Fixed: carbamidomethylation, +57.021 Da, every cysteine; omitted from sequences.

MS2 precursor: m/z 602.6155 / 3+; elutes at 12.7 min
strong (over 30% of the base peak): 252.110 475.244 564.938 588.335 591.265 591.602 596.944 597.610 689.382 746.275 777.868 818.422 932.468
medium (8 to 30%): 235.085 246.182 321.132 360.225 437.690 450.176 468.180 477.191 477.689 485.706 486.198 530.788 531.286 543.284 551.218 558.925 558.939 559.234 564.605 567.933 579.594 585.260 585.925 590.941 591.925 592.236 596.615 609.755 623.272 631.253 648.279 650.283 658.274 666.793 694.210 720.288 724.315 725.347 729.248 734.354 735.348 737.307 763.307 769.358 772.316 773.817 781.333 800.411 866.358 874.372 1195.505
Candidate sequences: {"NHSEYDKNETIDNVK": "99%"}
Mods: none; Calculated mass: 1804.8228 Da; Error: +1.1 ppm; Explained intensity: 62%; Bonds covered: 12 of 14; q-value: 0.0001; Neutral mass: 1804.825 Da
Ion assignments:
235.085 → b2-NH3+
246.182 → y2+
252.110 → b2+
321.132 → b3-H2O+
360.225 → y3+
437.690 → b7++
450.176 → b4-H2O+
468.180 → b4+
485.706 → b8-H2O++
486.198 → b8-NH3++
530.788 → y9++
531.286 → y9++ iso1
559.234 → b9++
564.605 → y14+++
564.938 → y14+++ iso1
588.335 → y5+
596.615 → parent-H2O+++
596.944 → parent-NH3+++
609.755 → b10++
631.253 → b5+
689.382 → y6+
725.347 → y12-H2O++
729.248 → b6-NH3+
734.354 → y12++
746.275 → b6+
769.358 → y13-NH3++
772.316 → b13-NH3++
777.868 → y13++
800.411 → y7-H2O+
818.422 → y7+
874.372 → b7+
932.468 → y8+

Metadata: Sample source (organism): Adineta vaga. Sample conditions: material: whole animal soluble protein extract. Peptides were generated by digestion with trypsin. Tandem mass spectra were obtained on timsTOF Pro.